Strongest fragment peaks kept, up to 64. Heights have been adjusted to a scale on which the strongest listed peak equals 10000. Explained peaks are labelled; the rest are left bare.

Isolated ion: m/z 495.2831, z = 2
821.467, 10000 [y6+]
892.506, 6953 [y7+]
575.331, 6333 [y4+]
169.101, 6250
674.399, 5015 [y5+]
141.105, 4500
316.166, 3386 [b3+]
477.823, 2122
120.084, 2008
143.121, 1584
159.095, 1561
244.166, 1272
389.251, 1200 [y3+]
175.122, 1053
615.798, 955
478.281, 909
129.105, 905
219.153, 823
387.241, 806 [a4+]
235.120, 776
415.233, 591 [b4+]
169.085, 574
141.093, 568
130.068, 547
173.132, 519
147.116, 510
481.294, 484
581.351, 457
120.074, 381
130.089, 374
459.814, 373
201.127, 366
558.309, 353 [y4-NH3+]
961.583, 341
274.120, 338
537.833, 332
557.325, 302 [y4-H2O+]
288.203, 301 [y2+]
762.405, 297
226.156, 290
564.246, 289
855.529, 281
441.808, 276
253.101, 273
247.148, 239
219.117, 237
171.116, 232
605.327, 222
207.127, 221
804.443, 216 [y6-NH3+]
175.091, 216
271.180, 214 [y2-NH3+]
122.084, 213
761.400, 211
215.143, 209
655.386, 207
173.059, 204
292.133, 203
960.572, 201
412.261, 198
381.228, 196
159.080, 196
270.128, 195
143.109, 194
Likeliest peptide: PAFVWTLR, probability 0.99
Formula: C49H72N12O10; Theoretical neutral mass: 988.5494 Da; Error: +2.2 ppm; Intensity explained: 50%; Bond coverage: 6 of 7; Source protein: Guanylate-binding protein 2 (GBP2, P32456); Position in protein: 174-181; Species: Homo sapiens

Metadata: This one is from Homo sapiens. Spectra were acquired by HCD fragmentation.